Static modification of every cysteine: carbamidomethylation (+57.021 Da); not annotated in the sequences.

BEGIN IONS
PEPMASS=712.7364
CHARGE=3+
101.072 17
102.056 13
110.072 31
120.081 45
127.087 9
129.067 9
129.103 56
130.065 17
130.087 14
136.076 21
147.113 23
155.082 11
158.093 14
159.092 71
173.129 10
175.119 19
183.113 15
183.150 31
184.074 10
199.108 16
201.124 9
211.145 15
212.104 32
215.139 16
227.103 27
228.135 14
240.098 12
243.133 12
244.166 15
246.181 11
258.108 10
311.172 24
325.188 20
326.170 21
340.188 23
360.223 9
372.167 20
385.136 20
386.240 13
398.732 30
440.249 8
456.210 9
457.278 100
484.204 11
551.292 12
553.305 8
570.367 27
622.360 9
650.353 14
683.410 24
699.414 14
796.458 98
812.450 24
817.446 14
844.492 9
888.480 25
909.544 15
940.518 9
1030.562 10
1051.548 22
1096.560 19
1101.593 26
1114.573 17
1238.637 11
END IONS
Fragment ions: y1+ (147.11), y2+ (246.18), y3+ (360.22), y4+ (457.28), y5+ (570.37), y6+ (699.41), y7+ (796.46), y7++ (398.73), y8+ (909.54), b6+ (683.41), b7+ (812.45), b8+ (940.52), b10+ (1114.57), y1-H2O+ (129.10), y1-NH3+ (130.09), y4-NH3+ (440.25), b5-NH3+ (553.31), b10-H2O+ (1096.56), int PNV (311.17), int LPN (325.19), int LPE (340.19), int PELPNV (650.35), Q immonium (101.07), E immonium (102.06)
Assignment: KLAEQIEQSSILPELPNVK
Confidence in the match: confident, 99%
PTMs: none | Elemental formula: C95H162N24O31 | Theoretical neutral mass: 2135.1838 Da | Precursor error: +1.7 ppm | Explained intensity: 46% | Bonds covered: 12 of 18 | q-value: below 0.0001 | Species: Neurospora crassa

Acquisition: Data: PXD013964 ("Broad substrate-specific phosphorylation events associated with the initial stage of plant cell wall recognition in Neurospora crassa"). Sample origin: Neurospora crassa. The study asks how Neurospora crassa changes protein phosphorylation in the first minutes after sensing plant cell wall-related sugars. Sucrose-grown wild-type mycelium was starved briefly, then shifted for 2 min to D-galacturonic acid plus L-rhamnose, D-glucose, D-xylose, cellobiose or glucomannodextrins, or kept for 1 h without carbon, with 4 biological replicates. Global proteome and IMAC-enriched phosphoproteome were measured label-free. Recorded for this sample: strain: FGSC 2489; genotype: wild type; medium: Vogel's salts, pre-grown on 2% sucrose; treatment: D-galacturonic acid + L-rhamnose; dose: 1 mM each; time: 2 minute. Protease for the digest: trypsin. Source instrument: Q Exactive.